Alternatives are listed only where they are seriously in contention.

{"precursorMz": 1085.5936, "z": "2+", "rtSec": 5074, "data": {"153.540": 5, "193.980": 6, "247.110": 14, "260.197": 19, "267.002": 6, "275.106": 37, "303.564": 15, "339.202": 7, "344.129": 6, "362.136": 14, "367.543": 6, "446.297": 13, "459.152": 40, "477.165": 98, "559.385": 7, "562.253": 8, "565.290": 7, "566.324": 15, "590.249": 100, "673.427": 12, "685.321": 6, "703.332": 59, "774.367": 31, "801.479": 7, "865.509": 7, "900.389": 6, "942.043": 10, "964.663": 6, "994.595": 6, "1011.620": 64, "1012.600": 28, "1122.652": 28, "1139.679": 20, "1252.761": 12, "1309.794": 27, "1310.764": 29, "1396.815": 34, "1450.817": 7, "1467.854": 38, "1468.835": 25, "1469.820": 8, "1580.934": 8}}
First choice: [Formyl]-M[Oxidation]VSDLIASGIQPLQNLSVLK
Reliability: 90%
Modifications: formylation on the N-terminus and oxidation on M1
Formula: C95H164N24O31S
Monoisotopic mass: 2169.1715 Da
Precursor error: +0.5 ppm
Matched intensity: 80%
Bonds covered: 15 of 19
Protein match: Maleylacetoacetate isomerase (GSTZ1, A0AAA9TXU3)
Location: 220-239
Observed mass: 2169.173 Da
Order taken from the database: M1-V2, P12-L13, S17-V18, L19-K20
Explained peaks: 247.110 a2 | 260.197 y2 | 275.106 b2 | 339.202 internal IQP | 344.129 b3-H2O | 362.136 b3 | 446.297 y4 | 459.152 b4-H2O | 477.165 b4 | 559.385 y5 | 562.253 a5 | 590.249 b5 | 673.427 y6 | 685.321 b6-H2O | 703.332 b6 | 774.367 b7 | 801.479 y7 | 994.595 y9-NH3 | 1011.620 y9 | 1122.652 y10-NH3 | 1139.679 y10 | 1252.761 y11 | 1309.794 y12 | 1396.815 y13 | 1450.817 y14-NH3 | 1467.854 y14 | 1580.934 y15

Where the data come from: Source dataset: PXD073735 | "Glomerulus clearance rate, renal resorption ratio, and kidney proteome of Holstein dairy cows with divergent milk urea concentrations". Material from Bos taurus was analysed. The sample: strain: German Holstein; material: kidney cortex and medulla; medium: total mixed ration, 15% crude protein. Digestion enzyme: trypsin. Data acquired on Q Exactive HF.